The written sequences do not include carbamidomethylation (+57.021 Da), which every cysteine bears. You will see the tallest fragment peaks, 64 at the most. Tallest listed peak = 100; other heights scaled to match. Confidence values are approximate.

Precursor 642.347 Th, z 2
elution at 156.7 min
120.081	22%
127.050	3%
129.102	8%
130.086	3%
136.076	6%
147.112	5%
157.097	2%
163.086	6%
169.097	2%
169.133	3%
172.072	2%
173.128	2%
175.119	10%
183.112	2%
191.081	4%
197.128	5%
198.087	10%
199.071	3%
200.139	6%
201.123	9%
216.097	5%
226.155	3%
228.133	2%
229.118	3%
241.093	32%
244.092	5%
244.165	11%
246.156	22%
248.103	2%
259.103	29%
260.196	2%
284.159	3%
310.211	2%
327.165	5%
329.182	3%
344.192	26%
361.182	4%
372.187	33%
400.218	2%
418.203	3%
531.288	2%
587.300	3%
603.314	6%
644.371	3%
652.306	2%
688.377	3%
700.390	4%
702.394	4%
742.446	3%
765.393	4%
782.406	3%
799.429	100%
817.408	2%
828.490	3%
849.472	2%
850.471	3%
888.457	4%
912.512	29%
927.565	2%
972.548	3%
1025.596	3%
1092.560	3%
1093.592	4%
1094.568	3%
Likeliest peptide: [Carbamyl]-TNIIPVIEDAR (prob. 65%); else [Carbamyl]-TNIIPVLEDAR (prob. 30%)
Observed mass: 1282.679 Da
Fragment assignments under the best match:
- 175.119: y1
- 246.156: y2
- 361.182: y3
- 603.314: y5
- 799.429: y7
- 400.218: y7++
- 912.512: y8
- 1025.596: y9
- 259.103: b2
- 372.187: b3
- 782.406: y7-NH3
- 241.093: b2-H2O
- 1092.560: b10-NH3
- 344.192: a3
- 169.133: internal PV-CO
- 197.128: internal PV
- 200.139: internal NI-CO
- 228.133: internal NI
- 310.211: internal IPV

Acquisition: Organism: Homo sapiens. The sample: run type: fraction series; strain: HEK293; material: cells; dose: 250 µg peptide; fraction: 01. Digestion of the proteins employed trypsin. Peptide fragmentation: HCD.